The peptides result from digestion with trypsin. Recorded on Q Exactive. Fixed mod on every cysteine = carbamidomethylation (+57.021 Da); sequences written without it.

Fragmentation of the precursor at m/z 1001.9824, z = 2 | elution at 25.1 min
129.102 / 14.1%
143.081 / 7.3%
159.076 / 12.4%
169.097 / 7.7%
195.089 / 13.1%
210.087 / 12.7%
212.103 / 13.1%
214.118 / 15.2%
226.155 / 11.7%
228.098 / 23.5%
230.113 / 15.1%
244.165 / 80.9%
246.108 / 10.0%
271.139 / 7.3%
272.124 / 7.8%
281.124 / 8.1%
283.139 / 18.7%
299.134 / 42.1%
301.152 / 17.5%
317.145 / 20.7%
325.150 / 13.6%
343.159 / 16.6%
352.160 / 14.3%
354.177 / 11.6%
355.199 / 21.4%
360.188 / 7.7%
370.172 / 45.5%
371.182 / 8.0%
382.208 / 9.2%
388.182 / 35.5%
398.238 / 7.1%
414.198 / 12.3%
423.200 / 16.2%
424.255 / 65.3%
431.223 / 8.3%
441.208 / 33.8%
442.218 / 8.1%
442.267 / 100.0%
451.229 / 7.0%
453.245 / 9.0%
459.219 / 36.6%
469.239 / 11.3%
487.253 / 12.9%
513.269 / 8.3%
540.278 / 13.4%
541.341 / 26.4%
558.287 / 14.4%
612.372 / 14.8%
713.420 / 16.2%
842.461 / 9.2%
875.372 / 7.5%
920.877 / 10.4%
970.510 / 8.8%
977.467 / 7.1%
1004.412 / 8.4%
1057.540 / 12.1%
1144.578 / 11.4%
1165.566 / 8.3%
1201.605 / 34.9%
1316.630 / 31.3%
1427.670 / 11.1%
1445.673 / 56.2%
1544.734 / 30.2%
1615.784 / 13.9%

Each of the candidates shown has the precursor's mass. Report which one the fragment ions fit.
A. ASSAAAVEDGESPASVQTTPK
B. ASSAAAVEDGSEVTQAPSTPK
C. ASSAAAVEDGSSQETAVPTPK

The answer is ASSAAAVEDGSSQETAVPTPK, option C.

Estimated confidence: almost certain, 99%
Explained peaks: 244.165 (y2); 442.267 (y4); 612.372 (y6); 713.420 (y7); 842.461 (y8); 970.510 (y9); 1057.540 (y10); 1144.578 (y11); 1201.605 (y12); 1316.630 (y13); 1445.673 (y14); 1544.734 (y15); 1615.784 (y16); 159.076 (b2); 246.108 (b3); 317.145 (b4); 388.182 (b5); 459.219 (b6); 558.287 (b7); 129.102 (y1-H2O); 226.155 (y2-H2O); 424.255 (y4-H2O); 1427.670 (y14-H2O); 228.098 (b3-H2O); 299.134 (b4-H2O); 370.172 (b5-H2O); 441.208 (b6-H2O); 540.278 (b7-H2O); 360.188 (a5); 431.223 (a6); 143.081 (int AA); 212.103 (int SAA-H2O); 214.118 (int AAA); 230.113 (int SAA); 301.152 (int SAAA)